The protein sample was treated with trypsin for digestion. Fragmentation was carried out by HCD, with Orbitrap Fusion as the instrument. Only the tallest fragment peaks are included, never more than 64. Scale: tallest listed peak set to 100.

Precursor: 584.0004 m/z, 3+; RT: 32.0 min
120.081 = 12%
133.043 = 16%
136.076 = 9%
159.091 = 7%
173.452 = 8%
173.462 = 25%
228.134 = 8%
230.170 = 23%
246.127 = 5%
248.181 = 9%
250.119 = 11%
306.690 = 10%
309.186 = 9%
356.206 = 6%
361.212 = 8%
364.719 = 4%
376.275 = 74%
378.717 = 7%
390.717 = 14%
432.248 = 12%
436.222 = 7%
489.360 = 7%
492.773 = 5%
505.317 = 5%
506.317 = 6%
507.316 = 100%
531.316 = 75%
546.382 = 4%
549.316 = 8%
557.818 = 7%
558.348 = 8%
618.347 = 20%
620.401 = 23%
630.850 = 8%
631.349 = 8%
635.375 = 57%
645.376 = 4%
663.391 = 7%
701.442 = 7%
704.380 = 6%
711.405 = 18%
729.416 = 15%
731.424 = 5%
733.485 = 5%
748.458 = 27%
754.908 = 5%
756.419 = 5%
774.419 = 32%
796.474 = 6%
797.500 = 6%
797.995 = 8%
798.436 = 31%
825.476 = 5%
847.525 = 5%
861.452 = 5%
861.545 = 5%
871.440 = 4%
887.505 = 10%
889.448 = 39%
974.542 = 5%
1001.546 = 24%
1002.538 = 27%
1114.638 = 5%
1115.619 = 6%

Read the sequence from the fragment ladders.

Precursor: m/z 584.0004; charge: 3+; neutral mass: 1748.979 Da.

y-ion ladder, read starting at the C-terminus, from H2O plus a proton (19.018):
y1 376.275: +357.257 = K(+229.16)
y2 507.316: +131.041 = M
y3 635.375: +128.059 = Q
y4 748.458: +113.083 = L/I
y5 861.545: +113.087 = L/I
Beyond the last y ion, up to the whole peptide (MH+): 888.44 = an open gap

Starting from a proton (1.007), the b series reads from the N-terminus:
b1 361.212: +360.205 = M with the terminal +229.16
b2 432.248: +71.036 = A
b3 531.316: +99.068 = V
b5 729.416: +198.100 = a gap (could be P + T, in either order)
b6 889.448: +160.032 = C(+57.02)
b7 1002.538: +113.090 = L/I
b8 1115.619: +113.081 = L/I
Difference between MH+ less water and the last b ion: 616.36 = an open gap

That gives (+229.16)-MAV[198.100 Da]C(+57.02)LLQMK(+229.16); these steps do not settle the rest. I and L are not distinguished.

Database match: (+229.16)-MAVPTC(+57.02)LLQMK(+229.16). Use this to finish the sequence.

The gap of 198.100 is PT, calculated 198.100.
Its calculated mass is 1748.976 Da, and the precursor gives 1748.979.

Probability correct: 0.99
Peak annotations: {"133.04": "Imm-C(cam)", "230.17": "whole tag", "361.21": "b1", "376.28": "y1", "432.25": "b2", "507.32": "y2", "531.32": "b3", "618.35": "y3-17", "635.38": "y3", "711.41": "b5-18", "729.42": "b5", "748.46": "y4", "861.45": "a6", "861.55": "y5", "871.44": "b6-18", "889.45": "b6", "974.54": "a7", "1002.54": "b7", "1115.62": "b8"}